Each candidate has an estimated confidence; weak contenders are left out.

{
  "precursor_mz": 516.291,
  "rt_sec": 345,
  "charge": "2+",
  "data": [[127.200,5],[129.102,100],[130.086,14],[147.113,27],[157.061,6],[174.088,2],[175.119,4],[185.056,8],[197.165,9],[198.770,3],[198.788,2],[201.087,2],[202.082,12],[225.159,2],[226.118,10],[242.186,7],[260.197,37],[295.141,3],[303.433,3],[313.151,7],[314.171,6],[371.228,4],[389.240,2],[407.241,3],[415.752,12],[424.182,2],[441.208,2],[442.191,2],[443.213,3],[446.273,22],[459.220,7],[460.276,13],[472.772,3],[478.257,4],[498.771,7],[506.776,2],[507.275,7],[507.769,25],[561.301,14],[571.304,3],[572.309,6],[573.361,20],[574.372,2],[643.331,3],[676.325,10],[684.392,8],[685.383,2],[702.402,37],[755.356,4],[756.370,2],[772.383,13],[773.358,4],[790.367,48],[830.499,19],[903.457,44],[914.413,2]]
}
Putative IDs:
1. SNKEIAEIK (very strong)
Modifications: none
Cleavages seen: 8 of 8
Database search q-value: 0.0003
Ion assignments:
147.113,y1
260.197,y2
389.240,y3
460.276,y4
573.361,y5
702.402,y6
830.499,y7
415.752,y7^2
472.772,y8^2
202.082,b2
459.220,b4
572.309,b5
772.383,b7
129.102,y1-H2O
130.086,y1-NH3
242.186,y2-H2O
371.228,y3-H2O
684.392,y6-H2O
685.383,y6-NH3
407.241,y7-NH3^2
185.056,b2-NH3
313.151,b3-NH3
441.208,b4-H2O
442.191,b4-NH3
755.356,b7-NH3
174.088,a2
201.087,internal AE
314.171,internal EIA
443.213,internal EIAE

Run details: Cleavage enzyme: trypsin. The spectra were recorded with HCD fragmentation.